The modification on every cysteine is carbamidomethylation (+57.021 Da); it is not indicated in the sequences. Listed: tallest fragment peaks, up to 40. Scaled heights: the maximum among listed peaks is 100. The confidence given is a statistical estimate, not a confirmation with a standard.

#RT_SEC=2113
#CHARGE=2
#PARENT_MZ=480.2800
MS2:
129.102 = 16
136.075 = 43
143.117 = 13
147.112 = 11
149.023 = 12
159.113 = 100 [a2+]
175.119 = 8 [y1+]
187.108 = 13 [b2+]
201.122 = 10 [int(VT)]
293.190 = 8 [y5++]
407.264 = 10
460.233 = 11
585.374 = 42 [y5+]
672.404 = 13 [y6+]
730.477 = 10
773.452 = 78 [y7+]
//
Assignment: SVTSPLLSR
Confidence: 99%
Modifications: none; Precursor error: +0.7 ppm; Backbone bonds with an ion: 4 of 8; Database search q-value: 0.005; Precursor neutral mass: 958.545 Da; Stretches of unproven order: S1-V2, P5-S8

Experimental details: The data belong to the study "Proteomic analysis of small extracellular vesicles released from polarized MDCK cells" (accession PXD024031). Source species: Canis lupus familiaris. Conditions of this sample: strain: MDCK; material: small extracellular vesicles (100,000 g pellet) from conditioned medium; medium: culture medium without fetal bovine serum. Digestion enzyme: trypsin. MS instrument: Q Exactive.